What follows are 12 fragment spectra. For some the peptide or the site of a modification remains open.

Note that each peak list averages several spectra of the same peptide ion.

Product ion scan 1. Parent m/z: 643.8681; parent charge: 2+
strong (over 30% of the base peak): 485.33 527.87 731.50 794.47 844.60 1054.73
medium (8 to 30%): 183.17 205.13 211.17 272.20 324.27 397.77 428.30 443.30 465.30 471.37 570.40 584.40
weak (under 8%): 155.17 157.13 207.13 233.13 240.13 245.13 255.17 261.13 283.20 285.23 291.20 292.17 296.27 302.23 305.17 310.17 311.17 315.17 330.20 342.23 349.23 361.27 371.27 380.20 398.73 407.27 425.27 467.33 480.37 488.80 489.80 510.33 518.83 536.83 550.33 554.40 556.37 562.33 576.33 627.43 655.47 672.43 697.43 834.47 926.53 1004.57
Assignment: TMPLIFVGGVPR
Probability correct: 99%
Bonds covered: 9 of 11
Peaks accounted for: 527.87 is y10^2 | 731.50 is y7 | 1054.73 is y10 | 844.60 is y8 | 485.33 is y5 | 584.40 is y6 | 205.13 is a2 | 443.30 is b4 | 272.20 is y2 | 428.30 is y4 | 233.13 is b2 | 157.13 is y1-18 | 556.37 is b5 | 425.27 is b4-18 | 330.20 is b3 | 255.17 is y2-17 | 467.33 is y5-18 | 371.27 is y3 | 302.23 is a3

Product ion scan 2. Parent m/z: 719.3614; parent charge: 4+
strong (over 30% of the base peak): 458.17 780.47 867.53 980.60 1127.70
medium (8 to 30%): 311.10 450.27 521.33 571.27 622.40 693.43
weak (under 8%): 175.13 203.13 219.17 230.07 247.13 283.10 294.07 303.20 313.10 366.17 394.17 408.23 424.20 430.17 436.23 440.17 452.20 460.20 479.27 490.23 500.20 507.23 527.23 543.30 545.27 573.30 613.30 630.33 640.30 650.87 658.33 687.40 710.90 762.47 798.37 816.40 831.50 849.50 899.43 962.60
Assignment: [Acetyl]-M[Oxidation]AFTSYATIILAKM[Oxidation]MFLSSATAFQR
Probability correct: 45%
Next best: [Acetyl]-MAFTSYATIILAKM[Oxidation]M[Oxidation]FLSSATAFQR (25%); [Acetyl]-M[Oxidation]AFTSYATIILAKMM[Oxidation]FLSSATAFQR (25%)
The peaks do not settle the modification site.
Peaks accounted for for the leading candidate: 867.53 is y8 | 1127.70 is y10 | 980.60 is y9 | 780.47 is y7 | 622.40 is y5 | 693.43 is y6 | 521.33 is y4 | 450.27 is y3 | 849.50 is y8-18 | 303.20 is y2 | 962.60 is y9-18 | 408.23 is b3

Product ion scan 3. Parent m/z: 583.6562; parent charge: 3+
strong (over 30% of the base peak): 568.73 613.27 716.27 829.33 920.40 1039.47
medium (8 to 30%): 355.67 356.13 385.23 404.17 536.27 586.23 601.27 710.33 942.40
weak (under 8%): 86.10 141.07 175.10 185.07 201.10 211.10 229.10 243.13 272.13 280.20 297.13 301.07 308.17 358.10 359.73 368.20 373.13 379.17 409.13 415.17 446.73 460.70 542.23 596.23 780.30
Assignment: KNDALAPPLLDSEPLR
Probability correct: 99%
Bonds covered: 11 of 15
Peaks accounted for: 568.73 is y10^2 | 613.27 is b6 | 716.27 is y6 | 829.33 is y7 | 920.40 is b9 | 1039.47 is y9 | 355.67 is b7^2 | 601.27 is y5 | 404.17 is b8^2 | 385.23 is y3 | 942.40 is y8 | 710.33 is b7 | 542.23 is b5 | 460.70 is b9^2 | 596.23 is b6-17 | 415.17 is y7^2 | 301.07 is y5^2 | 368.20 is y3-17 | 86.10 is immonium L/I | 175.10 is y1 | 358.10 is b3 | 243.13 is b2

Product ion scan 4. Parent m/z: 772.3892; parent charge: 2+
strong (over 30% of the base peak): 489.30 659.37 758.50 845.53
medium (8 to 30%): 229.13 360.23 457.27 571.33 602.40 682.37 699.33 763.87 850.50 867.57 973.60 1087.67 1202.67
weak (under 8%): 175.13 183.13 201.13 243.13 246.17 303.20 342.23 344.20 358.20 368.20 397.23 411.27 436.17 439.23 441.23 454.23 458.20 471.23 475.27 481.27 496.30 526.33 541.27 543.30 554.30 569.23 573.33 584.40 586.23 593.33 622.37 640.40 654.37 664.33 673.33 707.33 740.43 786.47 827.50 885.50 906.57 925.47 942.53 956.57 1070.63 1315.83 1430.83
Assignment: IDLDNQSVGIEGGAR
Probability correct: 99%
Bonds covered: 14 of 14
Peaks accounted for: 659.37 is y7 | 845.53 is y9 | 758.50 is y8 | 489.30 is y5 | 1087.67 is y11 | 973.60 is y10 | 1202.67 is y12 | 360.23 is y4 | 682.37 is b6-17 | 699.33 is b6 | 229.13 is b2 | 867.57 is b8-18 | 457.27 is b4 | 602.40 is y6 | 571.33 is b5 | 1315.83 is y13 | 956.57 is y10-17 | 885.50 is b8 | 471.23 is y5-18 | 554.30 is b5-17 | 942.53 is b9 | 786.47 is b7 | 1070.63 is y11-17 | 1430.83 is y14 | 925.47 is b9-17 | 740.43 is y8-18 | 458.20 is b4 iso1 | 827.50 is y9-18 | 584.40 is y6-18 | 303.20 is y3 | 201.13 is a2 | 175.13 is y1 | 543.30 is a5 | 439.23 is b4-18 | 246.17 is y2

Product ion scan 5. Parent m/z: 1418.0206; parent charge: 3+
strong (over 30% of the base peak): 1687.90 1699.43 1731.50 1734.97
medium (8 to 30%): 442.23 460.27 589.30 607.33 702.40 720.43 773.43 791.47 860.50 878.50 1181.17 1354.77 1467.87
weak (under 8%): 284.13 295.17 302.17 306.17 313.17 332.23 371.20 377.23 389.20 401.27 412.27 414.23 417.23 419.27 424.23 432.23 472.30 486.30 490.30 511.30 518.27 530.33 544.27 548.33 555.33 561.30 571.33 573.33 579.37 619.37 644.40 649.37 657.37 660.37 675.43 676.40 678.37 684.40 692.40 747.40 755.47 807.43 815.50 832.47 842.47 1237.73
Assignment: ATESAFIASPEDVLISFLPLAHM[Oxidation]FETVVEC[Carbamidomethyl]VM[Oxidation]LC[Carbamidomethyl]HGAK
Probability correct: 90%
Bonds covered: 14 of 37
Peaks accounted for: 1687.90 is y29^2 | 1731.50 is y30^2 | 1354.77 is y23^2 | 589.30 is b6-18 | 702.40 is b7-18 | 1181.17 is y20^2 | 607.33 is b6 | 720.43 is b7 | 773.43 is b8-18 | 460.27 is b5 | 791.47 is b8 | 442.23 is b5-18 | 878.50 is b9 | 860.50 is b9-18 | 1237.73 is y21^2 | 692.40 is a7 | 555.33 is y5-17 | 389.20 is b4 | 660.37 is y11^2 | 755.47 is y19^3 | 579.37 is a6 | 371.20 is b4-18 | 832.47 is y7 | 412.27 is y4 | 302.17 is b3

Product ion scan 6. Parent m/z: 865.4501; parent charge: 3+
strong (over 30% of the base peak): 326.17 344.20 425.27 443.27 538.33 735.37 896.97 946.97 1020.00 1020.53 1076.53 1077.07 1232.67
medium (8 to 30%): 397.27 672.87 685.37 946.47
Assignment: ETLVIFVADMSRPWTIMESLQK
Probability correct: 90%
Bonds covered: 7 of 21
Peaks accounted for: 1076.53 is y18^2 | 1020.00 is y17^2 | 326.17 is b3-18 | 1232.67 is y10 | 896.97 is y15^2 | 735.37 is y6 | 344.20 is b3 | 443.27 is b4 | 538.33 is b5-18 | 946.97 is y16^2 | 672.87 is b12-18^2 | 685.37 is b6-18

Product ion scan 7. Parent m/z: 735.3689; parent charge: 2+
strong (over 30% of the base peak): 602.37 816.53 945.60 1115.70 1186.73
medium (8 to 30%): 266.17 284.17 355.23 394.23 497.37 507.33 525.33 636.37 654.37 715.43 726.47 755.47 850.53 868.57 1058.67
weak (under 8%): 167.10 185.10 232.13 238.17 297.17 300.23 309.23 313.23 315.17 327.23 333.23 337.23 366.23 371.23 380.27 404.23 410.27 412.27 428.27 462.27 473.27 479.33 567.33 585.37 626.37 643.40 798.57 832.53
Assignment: M[Oxidation]YTLETLNINNK
Probability correct: 90%
Bonds covered: 5 of 11
Peaks accounted for: 602.37 is y5 | 945.60 is y8 | 816.53 is y7 | 726.47 is p-18^2 | 715.43 is y6 | 1058.67 is y9 | 850.53 is b7-18 | 654.37 is b5 | 507.33 is b4-18 | 868.57 is b7 | 755.47 is b6 | 525.33 is b4 | 497.37 is a4 | 394.23 is b3-18 | 636.37 is b5-18 | 585.37 is y5-17 | 412.27 is b3 | 626.37 is a5 | 798.57 is y7-18

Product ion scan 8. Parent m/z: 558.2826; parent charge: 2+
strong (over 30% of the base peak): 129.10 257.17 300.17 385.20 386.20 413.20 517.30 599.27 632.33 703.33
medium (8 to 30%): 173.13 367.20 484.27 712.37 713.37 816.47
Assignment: Q[Gln->pyro-Glu]TSLADLEQK
Probability correct: 99%
Bonds covered: 5 of 9
Peaks accounted for: 703.33 is y6 | 632.33 is y5 | 413.20 is b4 | 599.27 is b6 | 257.17 is y2-18 | 385.20 is a4 | 517.30 is y4 | 129.10 is y1-18 | 300.17 is b3 | 712.37 is b7 | 484.27 is b5 | 816.47 is y7

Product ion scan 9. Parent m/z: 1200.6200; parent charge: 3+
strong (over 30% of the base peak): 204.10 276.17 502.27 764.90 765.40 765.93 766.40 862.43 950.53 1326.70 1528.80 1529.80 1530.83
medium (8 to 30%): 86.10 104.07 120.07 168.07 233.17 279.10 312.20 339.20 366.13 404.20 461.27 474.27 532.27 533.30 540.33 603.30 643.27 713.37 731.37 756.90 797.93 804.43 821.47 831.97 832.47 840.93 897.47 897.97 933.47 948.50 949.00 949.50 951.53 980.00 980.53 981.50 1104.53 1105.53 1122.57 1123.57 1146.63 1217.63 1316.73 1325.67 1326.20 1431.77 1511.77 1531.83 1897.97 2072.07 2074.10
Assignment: LYLANFVEPVGLNYSMFIPTLLNQGTTAQQEK
Probability correct: 90%
Bonds covered: 16 of 31
Peaks accounted for: 764.90 is y14^2 | 1528.80 is y14 | 1529.80 is y14 iso1 | 950.53 is b8 | 862.43 is y8 | 276.17 is y2 | 1217.63 is y11 | 1104.53 is y10 | 404.20 is y3 | 821.47 is b7 | 1511.77 is y14-17 | 1325.67 is y24^2 | 104.07 is immonium M | 897.47 is b16-18^2 | 603.30 is y5 | 933.47 is b8-17 | 1316.73 is b12 | 86.10 is immonium L/I | 120.07 is immonium F | 2072.07 is b18 | 532.27 is y4 | 461.27 is b4 | 951.53 is b8 iso1 | 804.43 is b7-17 | 840.93 is b15^2 | 1146.63 is b10 | 980.00 is b17^2 | 1431.77 is y13

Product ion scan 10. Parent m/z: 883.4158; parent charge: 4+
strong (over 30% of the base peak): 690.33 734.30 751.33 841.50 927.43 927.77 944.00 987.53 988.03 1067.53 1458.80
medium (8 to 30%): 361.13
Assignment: SGSEYNLPAFMSLC[Carbamidomethyl]SPTETPSGSSTTPSSGRPLK
Probability correct: 60%
Peaks accounted for: 751.33 is b7 | 1067.53 is y21^2 | 841.50 is y8 | 944.00 is y19^2 | 1458.80 is y15 | 927.43 is y27^3 | 987.53 is y20^2 | 734.30 is b7-17 | 361.13 is b4

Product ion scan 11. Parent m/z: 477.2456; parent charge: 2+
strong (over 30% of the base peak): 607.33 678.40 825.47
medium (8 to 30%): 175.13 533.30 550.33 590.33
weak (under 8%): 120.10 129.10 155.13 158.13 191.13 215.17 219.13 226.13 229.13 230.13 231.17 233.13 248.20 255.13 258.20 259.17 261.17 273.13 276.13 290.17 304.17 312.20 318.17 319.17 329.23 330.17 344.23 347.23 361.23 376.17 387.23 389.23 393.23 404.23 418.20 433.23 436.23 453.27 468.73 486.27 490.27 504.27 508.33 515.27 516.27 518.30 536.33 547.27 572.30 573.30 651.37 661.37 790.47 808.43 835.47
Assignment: KFAGPYDR
Probability correct: 99%
Bonds covered: 6 of 7
Peaks accounted for: 678.40 is y6 | 825.47 is y7 | 607.33 is y5 | 175.13 is y1 | 550.33 is y4 | 590.33 is y5-17 | 533.30 is y4-17 | 661.37 is y6-17 | 808.43 is y7-17 | 258.20 is b2-18 | 329.23 is b3-18 | 276.13 is b2 | 290.17 is y2 | 273.13 is y2-17

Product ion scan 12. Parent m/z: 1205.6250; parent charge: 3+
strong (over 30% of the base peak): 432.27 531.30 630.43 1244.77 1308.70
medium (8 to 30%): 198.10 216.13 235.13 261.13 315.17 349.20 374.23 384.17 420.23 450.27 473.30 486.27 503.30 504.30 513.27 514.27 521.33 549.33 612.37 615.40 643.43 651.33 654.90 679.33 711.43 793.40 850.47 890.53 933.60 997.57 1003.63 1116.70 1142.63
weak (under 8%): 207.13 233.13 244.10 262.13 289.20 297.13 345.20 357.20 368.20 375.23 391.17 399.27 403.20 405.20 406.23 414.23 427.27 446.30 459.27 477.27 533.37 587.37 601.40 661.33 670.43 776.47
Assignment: SFNTVPYIVGINKQEFGWIIPTLM[Oxidation]GYPLSEGK
Probability correct: 90%
Bonds covered: 12 of 31
Peaks accounted for: 1308.70 is y12 | 630.43 is y6 | 432.27 is b4-18 | 531.30 is b5-18 | 850.47 is y8 | 450.27 is b4 | 654.90 is y12^2 | 793.40 is y7 | 549.33 is b5 | 997.57 is y9 | 1003.63 is b9-18 | 349.20 is b3 | 420.23 is y4 | 235.13 is b2 | 521.33 is a5 | 711.43 is y13^2 | 612.37 is y6-18 | 533.37 is y5 | 776.47 is y7-17 | 403.20 is y4-17 | 207.13 is a2

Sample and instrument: Sample origin: Rattus norvegicus. Acquired with CID fragmentation. Fragment m/z values are accurate only to about 0.5.